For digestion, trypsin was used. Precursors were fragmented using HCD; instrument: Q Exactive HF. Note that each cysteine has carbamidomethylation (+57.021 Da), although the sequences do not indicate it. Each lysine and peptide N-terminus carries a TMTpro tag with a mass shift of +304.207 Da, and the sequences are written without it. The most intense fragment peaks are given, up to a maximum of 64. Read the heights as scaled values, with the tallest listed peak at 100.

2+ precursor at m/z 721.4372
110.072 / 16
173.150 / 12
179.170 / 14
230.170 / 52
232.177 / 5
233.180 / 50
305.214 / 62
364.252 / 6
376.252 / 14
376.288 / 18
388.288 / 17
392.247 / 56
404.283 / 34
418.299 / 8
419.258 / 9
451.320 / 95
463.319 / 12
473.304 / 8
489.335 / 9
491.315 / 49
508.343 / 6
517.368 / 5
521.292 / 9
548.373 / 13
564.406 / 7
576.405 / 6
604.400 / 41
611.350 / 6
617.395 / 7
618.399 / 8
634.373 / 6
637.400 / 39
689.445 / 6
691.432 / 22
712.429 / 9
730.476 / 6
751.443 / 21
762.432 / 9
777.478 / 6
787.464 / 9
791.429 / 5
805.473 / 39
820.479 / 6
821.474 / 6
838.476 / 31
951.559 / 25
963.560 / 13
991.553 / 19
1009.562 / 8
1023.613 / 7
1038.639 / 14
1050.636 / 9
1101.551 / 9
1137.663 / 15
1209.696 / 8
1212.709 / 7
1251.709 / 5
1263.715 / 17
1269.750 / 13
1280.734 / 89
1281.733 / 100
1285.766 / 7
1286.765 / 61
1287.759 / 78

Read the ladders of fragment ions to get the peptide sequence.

The precursor ion at m/z 721.4372 carries charge 2+, so its neutral mass is 1440.860 Da.

y fragments, read from the C-terminus, starting with one water and one proton (19.018):
y1 451.320: +432.302 = K(+304.21)
y2 637.400: +186.080 = W
y3 751.443: +114.043 = N
y4 838.476: +87.033 = S
y5 951.559: +113.083 = L/I
y6 1050.636: +99.077 = V
What remains between the final y ion and the whole peptide (MH+)? 391.23 = S with the terminal +304.21

b-ion series, N-terminus onward, starting at 1.007 (a proton):
b1 392.247: +391.240 = S with the terminal +304.21
b2 491.315: +99.068 = V
b3 604.400: +113.085 = L/I
b4 691.432: +87.032 = S
b5 805.473: +114.041 = N
b6 991.553: +186.080 = W
From the last b ion up to MH+ less water: 432.30 = K(+304.21)

The match is the peptide SVLSNWK. Its calculated mass is 1440.859 Da. The ladders do not distinguish L from I.

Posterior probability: 99%
Peak assignments: 451.320 [y1], 305.214 [intact tag], 392.247 [b1], 491.315 [b2], 604.400 [b3], 805.473 [b5], 637.400 [y2], 838.476 [y4], 951.559 [y5], 691.432 [b4], 751.443 [y3], 991.553 [b6], 963.560 [a6], 463.319 [a2], 787.464 [b5-H2O], 1050.636 [y6], 712.429 [p-H2O^2], 473.304 [b2-H2O], 576.405 [a3], 364.252 [a1], 777.478 [a5]